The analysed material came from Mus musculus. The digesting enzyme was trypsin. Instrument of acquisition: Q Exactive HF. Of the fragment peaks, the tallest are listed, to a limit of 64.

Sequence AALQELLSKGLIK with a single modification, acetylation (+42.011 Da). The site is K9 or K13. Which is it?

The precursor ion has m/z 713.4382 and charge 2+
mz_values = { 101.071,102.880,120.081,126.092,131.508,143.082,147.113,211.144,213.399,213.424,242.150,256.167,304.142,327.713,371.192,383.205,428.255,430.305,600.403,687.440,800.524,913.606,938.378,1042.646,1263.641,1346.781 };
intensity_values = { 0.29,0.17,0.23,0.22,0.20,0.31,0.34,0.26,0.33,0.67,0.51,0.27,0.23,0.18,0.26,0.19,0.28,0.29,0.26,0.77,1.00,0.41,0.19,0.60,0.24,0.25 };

Position of the modification: K9. Written out: AALQELLSK[+42.0106]GLIK. y1+ at 147.113 and y4+ at 430.305: consistent with K9, not with K13.

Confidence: confident, 99%
Fragment matches:
- 147.113: y1+
- 430.305: y4+
- 600.403: y5+
- 687.440: y6+
- 800.524: y7+
- 913.606: y8+
- 1042.646: y9+
- 143.082: b2+
- 256.167: b3+
- 242.150: int. LQ
- 371.192: int. LQE
- 101.071: Q immonium
- 126.092: K(ac)-NH3 immonium